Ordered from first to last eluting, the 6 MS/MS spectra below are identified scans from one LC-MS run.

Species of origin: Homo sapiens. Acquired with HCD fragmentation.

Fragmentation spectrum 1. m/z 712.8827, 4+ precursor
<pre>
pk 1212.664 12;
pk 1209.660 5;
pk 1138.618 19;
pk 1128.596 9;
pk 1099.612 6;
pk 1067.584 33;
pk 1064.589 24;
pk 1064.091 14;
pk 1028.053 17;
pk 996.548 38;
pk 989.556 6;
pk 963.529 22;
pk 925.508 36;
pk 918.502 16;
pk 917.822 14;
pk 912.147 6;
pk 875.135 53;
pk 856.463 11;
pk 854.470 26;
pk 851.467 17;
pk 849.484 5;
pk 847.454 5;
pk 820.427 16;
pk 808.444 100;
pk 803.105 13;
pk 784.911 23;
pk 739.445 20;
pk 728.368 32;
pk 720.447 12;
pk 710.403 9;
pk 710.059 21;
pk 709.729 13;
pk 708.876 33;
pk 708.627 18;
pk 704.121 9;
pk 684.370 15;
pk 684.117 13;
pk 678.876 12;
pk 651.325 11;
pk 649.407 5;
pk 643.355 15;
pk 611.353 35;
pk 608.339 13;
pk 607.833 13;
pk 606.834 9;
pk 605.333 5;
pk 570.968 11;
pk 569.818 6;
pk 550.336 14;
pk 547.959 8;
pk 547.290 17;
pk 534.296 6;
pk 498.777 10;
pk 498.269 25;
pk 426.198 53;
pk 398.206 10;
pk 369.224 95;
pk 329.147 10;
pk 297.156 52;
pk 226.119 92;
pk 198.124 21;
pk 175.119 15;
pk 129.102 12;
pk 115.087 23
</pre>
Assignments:
* 175.119 = y1
* 198.124 = a2
* 226.119 = b2
* 297.156 = b3
* 329.147 = int. QAE
* 369.224 = y3
* 398.206 = a4
* 426.198 = b4
* 498.269 = y4
* 498.777 = y9++
* 534.296 = y10++
* 569.818 = y11++
* 605.333 = y12++
* 611.353 = y5
* 708.627 = precursor-NH3++++
* 708.876 = precursor-NH3++++ isotope
* 709.729 = y22+++
* 710.059 = y22+++ isotope
* 728.368 = b15++
* 739.445 = y6
* 784.911 = b16++
* 808.444 = y25+++
* 820.427 = b17++
* 854.470 = y7
* 875.135 = y27+++
* 917.822 = y28+++
* 925.508 = y8
* 996.548 = y9
* 1064.091 = y22++
* 1064.589 = y22++ isotope
* 1067.584 = y10
* 1099.612 = y23++
* 1138.618 = y11
* 1209.660 = y12
Top candidate: PQAEPQAPGRPTAPGLAAAAAADKLEPPR 99%
PTMs: none
Theoretical neutral mass: 2847.4991 Da
Precursor mass error: +0.9 ppm
Cleavages seen: 19 of 28
Protein match: Protein FAM8A1 (FAM8A1, Q9UBU6)
Measured neutral mass: 2847.502 Da

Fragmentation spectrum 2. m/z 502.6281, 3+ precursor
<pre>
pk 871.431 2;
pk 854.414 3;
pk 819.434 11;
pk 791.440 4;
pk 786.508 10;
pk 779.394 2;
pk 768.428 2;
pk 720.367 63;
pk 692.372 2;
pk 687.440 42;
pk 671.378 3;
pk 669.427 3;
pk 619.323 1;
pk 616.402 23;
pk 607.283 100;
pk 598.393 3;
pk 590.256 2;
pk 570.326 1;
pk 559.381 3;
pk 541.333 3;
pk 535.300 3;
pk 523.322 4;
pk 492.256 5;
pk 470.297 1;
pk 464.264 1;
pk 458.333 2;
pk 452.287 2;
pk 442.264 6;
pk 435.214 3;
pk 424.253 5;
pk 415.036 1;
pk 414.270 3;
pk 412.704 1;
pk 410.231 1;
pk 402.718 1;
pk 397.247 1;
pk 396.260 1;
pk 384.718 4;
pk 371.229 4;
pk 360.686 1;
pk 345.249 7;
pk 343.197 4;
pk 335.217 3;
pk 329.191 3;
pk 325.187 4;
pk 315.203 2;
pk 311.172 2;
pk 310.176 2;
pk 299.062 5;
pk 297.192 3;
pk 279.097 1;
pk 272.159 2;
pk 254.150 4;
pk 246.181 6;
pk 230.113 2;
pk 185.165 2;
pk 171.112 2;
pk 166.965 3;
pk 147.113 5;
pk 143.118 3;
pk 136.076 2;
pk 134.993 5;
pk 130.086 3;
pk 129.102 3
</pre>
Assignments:
* 129.102 = y1-H2O
* 130.086 = y1-NH3
* 136.076 = imm(Y)
* 143.118 = int. VA-CO
* 147.113 = y1
* 171.112 = int. VA
* 230.113 = int. AGT
* 246.181 = y2
* 254.150 = int. GTI-H2O
* 272.159 = int. GTI
* 279.097 = int. YD
* 329.191 = b3
* 335.217 = y7-H2O++
* 343.197 = int. AGTI
* 345.249 = y3
* 360.686 = b6++
* 371.229 = int. GTIV
* 458.333 = y4
* 464.264 = a4
* 492.256 = b4
* 559.381 = y5
* 590.256 = b5-NH3
* 598.393 = y6-H2O
* 607.283 = b5
* 616.402 = y6
* 669.427 = y7-H2O
* 671.378 = b13-H2O++
* 687.440 = y7
* 692.372 = a6
* 720.367 = b6
* 786.508 = y8
* 791.440 = a7
* 819.434 = b7
Top candidate: RTAYDIVAGTIVVK 99%
PTMs: none
Theoretical neutral mass: 1504.8613 Da
Precursor mass error: +0.8 ppm
Cleavages seen: 11 of 13
Protein match: Protein FAM8A1 (FAM8A1, Q9UBU6)
Measured neutral mass: 1504.862 Da

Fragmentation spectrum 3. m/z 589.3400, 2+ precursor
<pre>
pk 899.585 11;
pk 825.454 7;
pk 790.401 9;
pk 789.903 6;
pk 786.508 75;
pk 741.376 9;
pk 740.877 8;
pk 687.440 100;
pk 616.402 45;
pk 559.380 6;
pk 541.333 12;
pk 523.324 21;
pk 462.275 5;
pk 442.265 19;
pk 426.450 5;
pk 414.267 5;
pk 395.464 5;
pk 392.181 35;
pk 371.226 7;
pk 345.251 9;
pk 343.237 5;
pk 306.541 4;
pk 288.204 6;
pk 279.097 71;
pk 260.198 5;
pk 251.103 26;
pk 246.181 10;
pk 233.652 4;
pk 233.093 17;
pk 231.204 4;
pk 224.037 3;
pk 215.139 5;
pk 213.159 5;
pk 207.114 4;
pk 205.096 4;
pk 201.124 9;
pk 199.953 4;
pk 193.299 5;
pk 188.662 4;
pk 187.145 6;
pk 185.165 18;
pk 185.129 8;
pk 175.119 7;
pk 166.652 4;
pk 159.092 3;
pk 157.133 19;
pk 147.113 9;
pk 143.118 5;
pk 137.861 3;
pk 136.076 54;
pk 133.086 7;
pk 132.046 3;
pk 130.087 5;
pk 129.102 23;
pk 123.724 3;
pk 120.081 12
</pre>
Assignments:
* 129.102 = y1-H2O
* 130.087 = y1-NH3
* 136.076 = imm(Y)
* 147.113 = y1
* 185.165 = int. IV-CO
* 187.145 = int. TI-CO
* 213.159 = int. IV
* 215.139 = int. TI
* 246.181 = y2
* 251.103 = a2
* 279.097 = b2
* 345.251 = y3
* 371.226 = int. GTIV
* 392.181 = b3
* 559.380 = y5
* 616.402 = y6
* 687.440 = y7
* 786.508 = y8
* 899.585 = y9
Top candidate: YDIVAGTIVVK 90%
PTMs: none
Theoretical neutral mass: 1176.6754 Da
Precursor mass error: -8.5 ppm
Cleavages seen: 8 of 10
Protein match: Protein FAM8A1 (FAM8A1, Q9UBU6)
Measured neutral mass: 1176.665 Da

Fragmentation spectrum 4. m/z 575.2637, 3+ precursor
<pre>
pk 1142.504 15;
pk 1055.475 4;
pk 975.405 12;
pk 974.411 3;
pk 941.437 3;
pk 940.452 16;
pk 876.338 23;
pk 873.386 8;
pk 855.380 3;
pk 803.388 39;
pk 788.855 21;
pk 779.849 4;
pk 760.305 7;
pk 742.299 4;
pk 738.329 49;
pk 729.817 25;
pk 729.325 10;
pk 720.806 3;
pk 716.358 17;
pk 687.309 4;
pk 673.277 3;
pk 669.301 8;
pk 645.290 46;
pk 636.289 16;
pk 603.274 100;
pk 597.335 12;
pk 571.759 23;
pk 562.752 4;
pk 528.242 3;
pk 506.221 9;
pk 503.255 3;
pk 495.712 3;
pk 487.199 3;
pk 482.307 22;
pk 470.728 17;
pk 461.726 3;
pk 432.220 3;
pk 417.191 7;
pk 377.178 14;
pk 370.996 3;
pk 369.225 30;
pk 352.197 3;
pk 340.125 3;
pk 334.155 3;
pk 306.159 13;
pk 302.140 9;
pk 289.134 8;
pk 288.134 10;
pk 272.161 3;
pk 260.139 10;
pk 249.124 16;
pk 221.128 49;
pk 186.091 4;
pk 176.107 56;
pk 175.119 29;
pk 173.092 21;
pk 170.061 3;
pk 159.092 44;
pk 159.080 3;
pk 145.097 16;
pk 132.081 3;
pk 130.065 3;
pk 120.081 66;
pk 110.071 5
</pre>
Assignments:
* 110.071 = imm(H)
* 120.081 = imm(F)
* 159.092 = imm(W)
* 175.119 = y1
* 221.128 = a2
* 249.124 = b2
* 260.139 = int. TW-CO
* 288.134 = int. TW
* 302.140 = y5++
* 306.159 = int. WF-CO
* 334.155 = int. WF
* 340.125 = int. SDH
* 377.178 = y3
* 417.191 = b3-H2O
* 461.726 = y8-H2O++
* 470.728 = y8++
* 495.712 = b8-H2O++
* 506.221 = y4
* 528.242 = y9++
* 562.752 = y10-H2O++
* 571.759 = y10++
* 603.274 = y5
* 636.289 = y11-H2O++
* 645.290 = y11++
* 669.301 = b5
* 716.358 = y6
* 729.325 = y12-H2O++
* 729.817 = y12-NH3++
* 738.329 = y12++
* 779.849 = y13-H2O++
* 788.855 = y13++
* 803.388 = y7
* 940.452 = y8
* 1055.475 = y9
* 1142.504 = y10
Top candidate: FTWFSDHSLPESDR 99%
PTMs: none
Theoretical neutral mass: 1722.7638 Da
Precursor mass error: +3.2 ppm
Cleavages seen: 12 of 13
Protein match: Testis-specific Y-encoded-like protein 6 (TSPYL6, Q8N831)
Measured neutral mass: 1722.769 Da

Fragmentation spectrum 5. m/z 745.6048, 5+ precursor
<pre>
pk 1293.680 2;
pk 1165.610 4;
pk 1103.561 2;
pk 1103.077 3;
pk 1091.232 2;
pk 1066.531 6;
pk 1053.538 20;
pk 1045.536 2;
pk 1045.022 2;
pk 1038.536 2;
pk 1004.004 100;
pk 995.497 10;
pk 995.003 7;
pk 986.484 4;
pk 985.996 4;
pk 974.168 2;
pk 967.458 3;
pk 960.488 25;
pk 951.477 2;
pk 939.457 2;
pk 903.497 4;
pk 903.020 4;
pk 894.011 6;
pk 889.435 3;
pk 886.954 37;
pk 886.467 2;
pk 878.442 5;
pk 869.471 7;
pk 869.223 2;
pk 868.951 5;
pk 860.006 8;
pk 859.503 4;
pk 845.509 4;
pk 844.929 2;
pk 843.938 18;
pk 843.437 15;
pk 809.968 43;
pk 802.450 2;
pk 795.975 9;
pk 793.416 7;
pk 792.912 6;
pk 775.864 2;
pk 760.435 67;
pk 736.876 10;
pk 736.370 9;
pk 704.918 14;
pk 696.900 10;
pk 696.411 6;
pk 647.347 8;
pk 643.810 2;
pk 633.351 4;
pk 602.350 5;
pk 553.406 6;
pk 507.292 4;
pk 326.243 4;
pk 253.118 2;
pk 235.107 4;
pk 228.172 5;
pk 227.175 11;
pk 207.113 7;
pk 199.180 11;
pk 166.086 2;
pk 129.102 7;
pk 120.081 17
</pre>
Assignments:
* 120.081 = imm(F)
* 166.086 = y1
* 199.180 = a2
* 227.175 = b2
* 228.172 = int. VK
* 235.107 = y2-H2O
* 253.118 = y2
* 326.243 = b3
* 507.292 = b13+++
* 553.406 = b5
* 602.350 = b16+++
* 696.411 = b12++
* 736.370 = y12++
* 736.876 = y12++ isotope
* 760.435 = b13++
* 792.912 = y13++
* 793.416 = y13++ isotope
* 809.968 = b14++
* 843.437 = y14++
* 843.938 = y14++ isotope
* 845.509 = b7
* 859.503 = b15++
* 878.442 = y15-NH3++
* 886.954 = y15++
* 894.011 = b16-H2O++
* 903.020 = b16++
* 951.477 = y16-H2O++
* 960.488 = y16++
* 995.003 = y17-H2O++
* 995.497 = y17-NH3++
* 1004.004 = y17++
* 1045.022 = y18-NH3++
* 1053.538 = y18++
* 1103.077 = y19++
Top candidate: LIVKVYEVRSFGQVVSFSTLIMWRRGHGPQSF 90%
PTMs: none
Theoretical neutral mass: 3722.9872 Da
Precursor mass error: +0.1 ppm
Cleavages seen: 15 of 31
Protein match: Testis-specific Y-encoded-like protein 6 (TSPYL6, Q8N831)
Measured neutral mass: 3722.988 Da

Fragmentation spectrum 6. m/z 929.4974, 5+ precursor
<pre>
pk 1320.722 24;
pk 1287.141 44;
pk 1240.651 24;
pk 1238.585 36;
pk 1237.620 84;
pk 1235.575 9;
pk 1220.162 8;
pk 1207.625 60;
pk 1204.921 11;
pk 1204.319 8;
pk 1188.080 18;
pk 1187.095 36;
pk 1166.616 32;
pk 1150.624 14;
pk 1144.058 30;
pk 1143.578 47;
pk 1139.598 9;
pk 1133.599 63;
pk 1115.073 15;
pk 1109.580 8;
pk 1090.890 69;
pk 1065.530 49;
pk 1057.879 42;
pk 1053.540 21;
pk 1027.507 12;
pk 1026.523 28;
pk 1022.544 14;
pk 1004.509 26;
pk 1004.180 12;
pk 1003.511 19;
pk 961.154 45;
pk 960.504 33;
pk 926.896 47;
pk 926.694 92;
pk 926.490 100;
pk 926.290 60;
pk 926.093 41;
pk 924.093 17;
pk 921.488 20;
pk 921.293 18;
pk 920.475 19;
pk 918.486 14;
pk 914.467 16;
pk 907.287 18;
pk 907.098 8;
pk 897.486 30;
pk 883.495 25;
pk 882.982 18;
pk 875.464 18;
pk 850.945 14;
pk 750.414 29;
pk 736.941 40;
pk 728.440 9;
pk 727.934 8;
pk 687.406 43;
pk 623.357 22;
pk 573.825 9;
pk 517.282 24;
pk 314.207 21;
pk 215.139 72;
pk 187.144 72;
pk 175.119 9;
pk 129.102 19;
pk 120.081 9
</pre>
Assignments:
* 120.081 = imm(F)
* 517.282 = b8++
* 573.825 = b9++
* 623.357 = b10++
* 687.406 = b11++
* 727.934 = b12-H2O++
* 728.440 = b12-NH3++
* 736.941 = b12++
* 882.982 = b14++
* 920.475 = b7
* 926.093 = precursor-NH3^5
* 926.290 = precursor-NH3^5 isotope
* 926.490 = precursor-NH3^5 2nd isotope
* 926.694 = precursor-NH3^5 3rd isotope
* 960.504 = y16++
* 1003.511 = y26+++
* 1053.540 = y18++
* 1057.879 = y27+++
* 1090.890 = y28+++
* 1133.599 = y29+++
* 1166.616 = y30+++
* 1187.095 = y21-NH3++
* 1204.319 = y31+++
* 1220.162 = b20++
Top candidate: NPYFRNKLIVKVYEVRSFGQVVSFSTLIMWRRGHGPQSF 90%
PTMs: none
Theoretical neutral mass: 4642.4536 Da
Precursor mass error: -0.6 ppm
Cleavages seen: 11 of 38
Protein match: Testis-specific Y-encoded-like protein 6 (TSPYL6, Q8N831)
Measured neutral mass: 4642.451 Da